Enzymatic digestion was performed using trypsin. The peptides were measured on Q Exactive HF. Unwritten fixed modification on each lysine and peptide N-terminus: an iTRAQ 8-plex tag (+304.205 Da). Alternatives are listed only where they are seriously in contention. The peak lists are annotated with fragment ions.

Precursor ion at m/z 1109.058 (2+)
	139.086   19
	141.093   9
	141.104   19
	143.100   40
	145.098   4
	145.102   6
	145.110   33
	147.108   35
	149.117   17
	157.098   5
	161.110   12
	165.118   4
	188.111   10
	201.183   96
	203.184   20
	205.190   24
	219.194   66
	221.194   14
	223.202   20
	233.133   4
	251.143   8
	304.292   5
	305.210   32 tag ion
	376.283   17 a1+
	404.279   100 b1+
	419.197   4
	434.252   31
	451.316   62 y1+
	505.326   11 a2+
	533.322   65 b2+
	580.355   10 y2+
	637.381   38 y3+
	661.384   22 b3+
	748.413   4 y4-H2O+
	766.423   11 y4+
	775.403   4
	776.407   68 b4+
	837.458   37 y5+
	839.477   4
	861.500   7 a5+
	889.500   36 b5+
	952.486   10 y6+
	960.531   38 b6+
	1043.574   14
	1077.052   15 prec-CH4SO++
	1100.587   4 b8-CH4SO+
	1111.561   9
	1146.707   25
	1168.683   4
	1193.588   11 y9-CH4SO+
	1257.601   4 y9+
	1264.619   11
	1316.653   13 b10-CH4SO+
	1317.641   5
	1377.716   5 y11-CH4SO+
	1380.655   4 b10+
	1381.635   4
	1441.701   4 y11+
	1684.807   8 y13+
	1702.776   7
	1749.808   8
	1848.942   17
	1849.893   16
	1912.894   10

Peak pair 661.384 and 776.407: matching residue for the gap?
That is a gap of 115.023, so it matches aspartate (D) (residue mass 115.027).

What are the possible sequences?
VEQDLAM(ox)GTDAEGEK (0.99)